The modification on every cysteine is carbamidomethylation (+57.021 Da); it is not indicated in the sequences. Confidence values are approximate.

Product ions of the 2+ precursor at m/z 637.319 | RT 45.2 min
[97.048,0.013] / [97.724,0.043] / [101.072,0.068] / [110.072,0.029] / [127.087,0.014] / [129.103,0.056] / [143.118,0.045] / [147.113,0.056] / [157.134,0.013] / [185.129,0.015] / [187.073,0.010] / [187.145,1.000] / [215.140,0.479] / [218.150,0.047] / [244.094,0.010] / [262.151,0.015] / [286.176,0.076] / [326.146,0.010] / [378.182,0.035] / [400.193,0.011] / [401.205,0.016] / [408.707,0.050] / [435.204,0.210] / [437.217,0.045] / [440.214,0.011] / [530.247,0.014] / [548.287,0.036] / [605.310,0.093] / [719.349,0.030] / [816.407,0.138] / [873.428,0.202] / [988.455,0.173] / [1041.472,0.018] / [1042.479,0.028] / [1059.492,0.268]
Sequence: TLADGPNGIGCAK (0.99)
Formula: C52H88N16O19S
Theoretical neutral mass: 1272.6132 Da
Share of listed intensity explained: 92%
Cleavages seen: 11 of 12
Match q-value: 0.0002
Protein match: ShKT domain-containing protein (NEMVEDRAFT_v1g240969, A7RVH8)
Protein positions: 84-96
Organism: Nematostella vectensis
Measured neutral mass: 1272.623 Da
Residues the ladder does not order: T1-L2
Peak identities: 147.113 y1; 218.150 y2; 378.182 y3; 435.204 y4; 548.287 y5; 605.310 y6; 719.349 y7; 816.407 y8; 408.707 y8^2; 873.428 y9; 437.217 y9^2; 988.455 y10; 1059.492 y11; 530.247 y11^2; 215.140 b2; 286.176 b3; 401.205 b4; 129.103 y1-H2O; 400.193 y8-NH3^2; 1041.472 y11-H2O; 440.214 b5-H2O; 187.145 a2; 157.134 internal LA-CO; 185.129 internal LA; 187.073 internal AD; 244.094 internal ADG; 326.146 internal GPNG

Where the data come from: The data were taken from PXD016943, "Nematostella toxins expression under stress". The sample was prepared from Nematostella vectensis. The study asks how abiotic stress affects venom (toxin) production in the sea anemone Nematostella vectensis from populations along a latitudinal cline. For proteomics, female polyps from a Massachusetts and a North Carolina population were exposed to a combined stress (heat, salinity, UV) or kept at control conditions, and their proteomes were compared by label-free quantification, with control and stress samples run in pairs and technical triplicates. Experimental condition: material: whole polyps (3 females pooled); strain: North Carolina population; treatment: control (20 °C, normal conditions). Protein digestion was performed with trypsin. Which instrument and fragmentation? Q Exactive and HCD.